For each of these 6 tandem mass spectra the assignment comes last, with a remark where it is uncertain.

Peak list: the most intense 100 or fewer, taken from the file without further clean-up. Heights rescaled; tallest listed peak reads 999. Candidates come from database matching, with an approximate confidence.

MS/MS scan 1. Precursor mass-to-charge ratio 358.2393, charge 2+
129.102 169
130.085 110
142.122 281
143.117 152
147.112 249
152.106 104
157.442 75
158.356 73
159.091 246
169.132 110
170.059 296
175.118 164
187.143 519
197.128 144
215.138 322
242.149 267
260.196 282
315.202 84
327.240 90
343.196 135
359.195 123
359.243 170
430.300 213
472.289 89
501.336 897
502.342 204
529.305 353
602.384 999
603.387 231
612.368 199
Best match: ITAGLIK
Confidence in the match: 0.65
Other candidates: LTAGLLK, probability 0.30
Fragment assignments (top candidate):
129.10 → y1-H2O
130.09 → y1-NH3
147.11 → y1
187.14 → a2
197.13 → b2-H2O
215.14 → b2
242.15 → int AGL
260.20 → y2
315.20 → a4
343.20 → b4
430.30 → y4
501.34 → y5
502.34 → y5 M+1
602.38 → y6
603.39 → y6 M+1

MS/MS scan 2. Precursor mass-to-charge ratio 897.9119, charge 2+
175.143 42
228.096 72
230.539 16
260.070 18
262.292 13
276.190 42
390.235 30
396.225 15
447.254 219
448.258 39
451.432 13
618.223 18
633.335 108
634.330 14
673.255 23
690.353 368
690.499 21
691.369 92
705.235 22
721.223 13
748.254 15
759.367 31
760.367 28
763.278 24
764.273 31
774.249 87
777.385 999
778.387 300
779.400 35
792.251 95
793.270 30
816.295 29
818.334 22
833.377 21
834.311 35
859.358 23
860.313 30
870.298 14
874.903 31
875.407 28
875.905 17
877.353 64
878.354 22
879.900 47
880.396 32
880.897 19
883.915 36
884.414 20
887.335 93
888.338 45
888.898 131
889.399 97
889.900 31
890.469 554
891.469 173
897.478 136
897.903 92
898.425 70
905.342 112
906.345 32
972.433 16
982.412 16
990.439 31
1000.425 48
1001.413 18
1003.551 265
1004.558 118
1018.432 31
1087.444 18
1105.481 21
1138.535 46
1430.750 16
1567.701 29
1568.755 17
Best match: no peptide assigned

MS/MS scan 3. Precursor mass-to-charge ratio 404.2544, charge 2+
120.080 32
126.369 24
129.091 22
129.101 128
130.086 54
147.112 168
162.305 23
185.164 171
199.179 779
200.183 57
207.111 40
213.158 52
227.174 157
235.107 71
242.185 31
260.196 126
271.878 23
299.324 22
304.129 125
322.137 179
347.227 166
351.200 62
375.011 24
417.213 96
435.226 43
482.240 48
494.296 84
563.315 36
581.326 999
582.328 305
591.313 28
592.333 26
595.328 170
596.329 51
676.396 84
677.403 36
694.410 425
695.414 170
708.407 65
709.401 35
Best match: LLSFSLK
Confidence in the match: 0.90
Cleavages seen: 6 of 6
Residues whose order the peaks leave open: none
Fragment assignments:
120.08 → imm. F
129.10 → y1-H2O
130.09 → y1-NH3
147.11 → y1
199.18 → a2
200.18 → a2 M+1
207.11 → int SF-CO
227.17 → b2
235.11 → int SF
242.19 → y2-H2O
260.20 → y2
304.13 → int SFS-H2O
322.14 → int SFS
347.23 → y3
494.30 → y4
563.32 → y5-H2O
581.33 → y5
582.33 → y5 M+1
676.40 → y6-H2O
677.40 → y6-H2O M+1
694.41 → y6
695.41 → y6 M+1

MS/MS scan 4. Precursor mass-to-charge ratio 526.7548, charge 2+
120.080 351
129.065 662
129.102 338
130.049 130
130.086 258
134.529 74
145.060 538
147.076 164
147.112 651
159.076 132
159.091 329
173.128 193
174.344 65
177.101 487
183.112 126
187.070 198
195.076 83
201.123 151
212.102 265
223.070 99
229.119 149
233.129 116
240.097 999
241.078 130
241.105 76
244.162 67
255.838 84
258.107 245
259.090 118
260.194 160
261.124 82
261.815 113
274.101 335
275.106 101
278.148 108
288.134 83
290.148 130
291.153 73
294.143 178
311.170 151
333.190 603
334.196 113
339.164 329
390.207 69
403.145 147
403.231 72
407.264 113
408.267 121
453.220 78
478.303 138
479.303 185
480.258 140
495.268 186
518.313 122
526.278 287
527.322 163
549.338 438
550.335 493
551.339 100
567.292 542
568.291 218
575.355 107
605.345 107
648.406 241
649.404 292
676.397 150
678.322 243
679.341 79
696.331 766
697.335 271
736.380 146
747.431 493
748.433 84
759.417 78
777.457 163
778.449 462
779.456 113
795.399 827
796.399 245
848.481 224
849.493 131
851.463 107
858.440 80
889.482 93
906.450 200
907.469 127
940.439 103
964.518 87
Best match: EQVESFWK
Confidence in the match: 0.99
Cleavages seen: 6 of 7
Residues whose order the peaks leave open: E1-Q2
Fragment assignments:
120.08 → imm. F
129.10 → y1-H2O
130.09 → y1-NH3
147.11 → y1
159.09 → imm. W
240.10 → b2-H2O
241.08 → b2-NH3
258.11 → b2
333.19 → y2
334.20 → y2 M+1
339.16 → b3-H2O
480.26 → y3
567.29 → y4
568.29 → y4 M+1
678.32 → y5-H2O
696.33 → y5
697.34 → y5 M+1
795.40 → y6
796.40 → y6 M+1

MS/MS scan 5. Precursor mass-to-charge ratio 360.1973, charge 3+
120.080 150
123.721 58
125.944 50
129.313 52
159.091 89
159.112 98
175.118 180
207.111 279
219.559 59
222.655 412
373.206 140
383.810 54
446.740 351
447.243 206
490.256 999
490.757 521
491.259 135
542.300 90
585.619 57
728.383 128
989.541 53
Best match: VSFWDLRR
Confidence in the match: 0.95
Cleavages seen: 5 of 7
Residues whose order the peaks leave open: W4-D5, L6-R7
Fragment assignments:
120.08 → imm. F
159.09 → imm. W
159.11 → a2
175.12 → y1
222.66 → y3++
373.21 → y5++
446.74 → y6++
447.24 → y6++ M+1
490.26 → y7++
490.76 → y7++ M+1
491.26 → y7++ M+2
542.30 → y4-NH3
728.38 → y5-NH3

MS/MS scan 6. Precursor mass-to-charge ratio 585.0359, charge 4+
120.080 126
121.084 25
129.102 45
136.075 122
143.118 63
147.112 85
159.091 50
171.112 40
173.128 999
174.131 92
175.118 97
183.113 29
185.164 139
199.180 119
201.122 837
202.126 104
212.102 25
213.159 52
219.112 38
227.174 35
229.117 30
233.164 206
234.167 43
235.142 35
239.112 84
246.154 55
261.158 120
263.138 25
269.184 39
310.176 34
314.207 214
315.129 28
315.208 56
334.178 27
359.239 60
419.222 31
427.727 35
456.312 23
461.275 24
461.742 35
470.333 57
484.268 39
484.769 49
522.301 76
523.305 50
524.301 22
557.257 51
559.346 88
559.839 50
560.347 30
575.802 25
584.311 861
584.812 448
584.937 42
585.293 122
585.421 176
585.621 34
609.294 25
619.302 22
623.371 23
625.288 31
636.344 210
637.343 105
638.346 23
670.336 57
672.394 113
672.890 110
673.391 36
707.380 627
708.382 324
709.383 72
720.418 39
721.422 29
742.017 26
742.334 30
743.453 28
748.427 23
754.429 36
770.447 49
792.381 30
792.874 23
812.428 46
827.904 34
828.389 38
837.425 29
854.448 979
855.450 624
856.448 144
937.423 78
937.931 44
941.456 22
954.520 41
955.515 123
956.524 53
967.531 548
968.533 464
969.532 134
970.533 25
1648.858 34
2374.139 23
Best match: no peptide assigned

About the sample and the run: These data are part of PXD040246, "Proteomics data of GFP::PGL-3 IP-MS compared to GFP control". Derived from Caenorhabditis elegans. Recorded for this sample: material: embryos; treatment: heat stress (26 °C); extract: GFP-Trap immunoprecipitation. Cleaved with trypsin. Instrument: Orbitrap Exploris 480 (fragmentation by HCD).